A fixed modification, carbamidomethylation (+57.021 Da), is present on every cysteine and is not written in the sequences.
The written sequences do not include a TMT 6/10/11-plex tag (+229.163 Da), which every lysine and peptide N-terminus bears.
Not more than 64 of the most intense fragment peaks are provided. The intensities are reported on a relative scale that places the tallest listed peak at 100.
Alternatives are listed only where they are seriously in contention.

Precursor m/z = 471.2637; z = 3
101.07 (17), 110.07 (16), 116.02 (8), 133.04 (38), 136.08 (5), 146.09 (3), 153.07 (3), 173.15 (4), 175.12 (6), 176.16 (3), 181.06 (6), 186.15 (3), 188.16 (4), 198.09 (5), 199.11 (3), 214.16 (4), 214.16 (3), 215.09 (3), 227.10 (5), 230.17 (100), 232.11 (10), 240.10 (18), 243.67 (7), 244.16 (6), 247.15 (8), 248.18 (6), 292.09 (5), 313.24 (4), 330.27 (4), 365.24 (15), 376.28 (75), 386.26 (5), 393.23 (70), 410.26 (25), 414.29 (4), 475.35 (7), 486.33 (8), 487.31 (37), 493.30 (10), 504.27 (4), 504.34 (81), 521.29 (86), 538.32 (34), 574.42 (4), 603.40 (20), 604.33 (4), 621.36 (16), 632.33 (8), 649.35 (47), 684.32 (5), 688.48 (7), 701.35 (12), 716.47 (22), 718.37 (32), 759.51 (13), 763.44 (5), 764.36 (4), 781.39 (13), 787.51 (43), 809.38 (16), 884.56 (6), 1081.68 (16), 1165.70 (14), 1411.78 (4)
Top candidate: YQQCVQK (confidence 0.99)
Modifications: only the fixed ones | Calculated mass: 1410.7695 Da | Precursor error: -0.2 ppm | Matched intensity: 63% | Bonds covered: 6 of 6 | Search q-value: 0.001
Fragment ions:
- 101.07: Imm-Q
- 133.04: Imm-C(cam)
- 136.08: Imm-Y
- 230.17: cleaved tag
- 244.16: y2-NH3^2
- 365.24: a1
- 376.28: y1
- 393.23: b1
- 486.33: y2-H2O
- 487.31: y2-NH3
- 493.30: a2
- 504.27: b2-NH3
- 504.34: y2
- 521.29: b2
- 603.40: y3
- 621.36: a3
- 632.33: b3-NH3
- 649.35: b3
- 763.44: y4
- 781.39: a4
- 809.38: b4
- 1411.78: precursor

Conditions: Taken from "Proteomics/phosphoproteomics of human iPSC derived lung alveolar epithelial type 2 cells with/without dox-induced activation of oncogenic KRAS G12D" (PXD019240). Species sampled: Homo sapiens. Sample conditions: strain: iPSC line with NKX2-1 GFP and SFTPC tdTomato reporters; material: iPSC-derived alveolar epithelial type 2 cells; genotype: doxycycline-inducible KRAS G12D in AAVS1; extract: whole proteome; tmt mix: doxycycline vs vehicle. Cleavage enzyme: trypsin. Measurements were performed with Q Exactive HF-X as the instrument. Charge deconvolution was applied to those fragments whose charge was readable.